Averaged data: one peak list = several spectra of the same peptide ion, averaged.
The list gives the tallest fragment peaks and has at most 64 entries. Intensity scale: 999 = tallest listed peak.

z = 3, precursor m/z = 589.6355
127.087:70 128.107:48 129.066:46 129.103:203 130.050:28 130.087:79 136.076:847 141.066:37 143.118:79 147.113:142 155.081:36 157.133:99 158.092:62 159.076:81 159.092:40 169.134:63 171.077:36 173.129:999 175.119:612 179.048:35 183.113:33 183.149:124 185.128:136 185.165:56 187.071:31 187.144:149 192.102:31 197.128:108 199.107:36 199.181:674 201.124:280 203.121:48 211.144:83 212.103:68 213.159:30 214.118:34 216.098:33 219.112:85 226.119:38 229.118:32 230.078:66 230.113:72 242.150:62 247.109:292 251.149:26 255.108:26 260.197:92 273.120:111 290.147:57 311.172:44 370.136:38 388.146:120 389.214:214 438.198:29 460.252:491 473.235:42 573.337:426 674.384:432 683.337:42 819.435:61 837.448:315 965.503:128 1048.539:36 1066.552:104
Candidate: SIGTNDLTQYTLAVDR
Probability: 99%
Runners-up: n/a
Mods: none
Formula: C75H123N21O28
Calculated mass: 1765.8846 Da
Bonds covered: 11 of 15
Organism: Escherichia coli
Residues the ladder does not order: S1-I2, G3-N5, D6-L7
Peak assignments: 175.119 is y1, 290.147 is y2, 389.214 is y3, 460.252 is y4, 573.337 is y5, 674.384 is y6, 837.448 is y7, 965.503 is y8, 1066.552 is y9, 201.124 is b2, 473.235 is b5, 158.092 is y1-NH3, 273.120 is y2-NH3, 819.435 is y7-H2O, 1048.539 is y9-H2O, 183.113 is b2-H2O, 683.337 is b7-H2O, 173.129 is a2, 141.066 is int GT-H2O, 157.133 is int LA-CO, 159.076 is int GT, 185.128 is int LA, 212.103 is int TQ-H2O, 216.098 is int TN, 229.118 is int DL, 230.078 is int ND, 230.113 is int TQ, 388.146 is int GTND, 136.076 is immonium Y

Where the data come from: Sample source (organism): Escherichia coli. Precursors were fragmented using HCD.